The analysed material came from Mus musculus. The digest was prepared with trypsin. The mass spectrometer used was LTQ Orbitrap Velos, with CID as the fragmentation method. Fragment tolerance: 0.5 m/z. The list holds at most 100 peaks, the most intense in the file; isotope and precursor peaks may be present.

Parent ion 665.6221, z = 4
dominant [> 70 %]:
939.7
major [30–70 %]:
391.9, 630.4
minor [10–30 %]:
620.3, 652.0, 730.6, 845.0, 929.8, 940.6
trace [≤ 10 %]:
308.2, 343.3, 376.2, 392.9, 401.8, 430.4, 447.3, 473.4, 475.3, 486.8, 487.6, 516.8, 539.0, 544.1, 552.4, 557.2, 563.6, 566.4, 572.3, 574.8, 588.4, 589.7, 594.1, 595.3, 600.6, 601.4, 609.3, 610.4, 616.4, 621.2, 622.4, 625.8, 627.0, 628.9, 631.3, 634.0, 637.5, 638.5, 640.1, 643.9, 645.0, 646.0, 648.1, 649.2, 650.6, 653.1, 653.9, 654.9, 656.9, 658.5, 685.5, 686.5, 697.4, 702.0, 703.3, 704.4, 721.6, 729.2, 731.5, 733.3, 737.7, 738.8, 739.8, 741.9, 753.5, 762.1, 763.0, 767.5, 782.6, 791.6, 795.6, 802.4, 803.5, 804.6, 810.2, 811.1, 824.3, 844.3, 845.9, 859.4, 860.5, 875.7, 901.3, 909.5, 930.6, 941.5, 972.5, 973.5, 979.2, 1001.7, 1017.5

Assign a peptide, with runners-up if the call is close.
(tmt)-LGDGMVGLC(nem)PLAHMQPPLVK(tmt)
Match probability: 99%

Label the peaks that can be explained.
{"376.2": "y1 +K(tmt)", "475.3": "y2 +V", "588.4": "y3 +L", "685.5": "y4 +P", "391.9": "y5^2+ +P", "730.6": "y11^2+", "844.3": "y12^2+ +C(nem)", "929.8": "y14^2+ +GL", "620.3": "y14^3+", "572.3": "b4", "703.3": "b5 +M", "802.4": "b6 +V", "859.4": "b7 +G", "972.5": "b8 +L", "939.7": "b15^2+", "686.5": "y4 isotope", "704.4": "b5 isotope", "860.5": "b7 isotope", "973.5": "b8 isotope"}

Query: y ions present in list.
y1, y2, y3, y4, y5, y11, y12 and y14.

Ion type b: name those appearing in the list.
b4, b5, b6, b7, b8 and b15.

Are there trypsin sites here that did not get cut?
No missed sites.